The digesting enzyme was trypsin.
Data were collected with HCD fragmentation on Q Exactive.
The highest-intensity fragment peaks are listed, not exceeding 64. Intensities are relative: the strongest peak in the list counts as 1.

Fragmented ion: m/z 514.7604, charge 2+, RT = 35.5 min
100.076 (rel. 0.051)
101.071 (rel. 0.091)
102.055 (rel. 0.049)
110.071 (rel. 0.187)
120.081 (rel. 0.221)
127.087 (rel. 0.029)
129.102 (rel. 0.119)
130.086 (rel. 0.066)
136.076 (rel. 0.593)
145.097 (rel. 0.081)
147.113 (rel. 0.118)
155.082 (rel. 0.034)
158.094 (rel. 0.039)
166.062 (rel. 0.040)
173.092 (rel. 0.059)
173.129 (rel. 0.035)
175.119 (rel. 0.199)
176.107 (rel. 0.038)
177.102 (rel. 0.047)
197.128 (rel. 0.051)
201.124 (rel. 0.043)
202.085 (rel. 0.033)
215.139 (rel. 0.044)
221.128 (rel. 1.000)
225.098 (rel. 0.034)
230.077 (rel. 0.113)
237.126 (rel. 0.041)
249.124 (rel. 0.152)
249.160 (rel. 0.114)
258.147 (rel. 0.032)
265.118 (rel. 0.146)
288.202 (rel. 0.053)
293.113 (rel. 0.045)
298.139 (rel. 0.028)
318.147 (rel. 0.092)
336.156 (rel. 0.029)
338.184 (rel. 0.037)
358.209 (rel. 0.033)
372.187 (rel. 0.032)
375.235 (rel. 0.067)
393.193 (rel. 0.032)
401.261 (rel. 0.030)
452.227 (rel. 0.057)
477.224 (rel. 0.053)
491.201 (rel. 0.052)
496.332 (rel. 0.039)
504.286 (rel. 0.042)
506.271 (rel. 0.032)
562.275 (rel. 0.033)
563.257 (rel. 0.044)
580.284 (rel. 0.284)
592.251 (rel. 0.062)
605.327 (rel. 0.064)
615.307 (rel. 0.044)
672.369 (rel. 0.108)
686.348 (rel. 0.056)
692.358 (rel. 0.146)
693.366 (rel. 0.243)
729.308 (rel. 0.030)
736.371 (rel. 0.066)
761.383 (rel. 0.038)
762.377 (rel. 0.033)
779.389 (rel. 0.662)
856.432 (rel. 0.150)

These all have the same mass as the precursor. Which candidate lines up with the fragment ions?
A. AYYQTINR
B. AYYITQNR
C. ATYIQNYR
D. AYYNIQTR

Chosen: C (ATYIQNYR). Tally of matched b and y ions: 1 for A, 1 for B, 8 for C and 1 for D.

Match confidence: 99%
Peaks accounted for: 101.071 imm Q; 136.076 imm Y; 145.097 a(2); 155.082 b(2)-H2O; 158.094 y(1)-NH3; 173.092 b(2); 175.119 y(1); 318.147 b(3)-H2O; 336.156 b(3); 338.184 y(2); 452.227 y(3); 562.275 y(4)-H2O; 563.257 y(4)-NH3; 580.284 y(4); 693.366 y(5); 856.432 y(6)
Another precursor seems to contribute: TFSSTESLR (2+), giving 249.124 b(2); 288.202 y(2); 375.235 y(3); 605.327 y(5); 692.358 y(6); 779.389 y(7)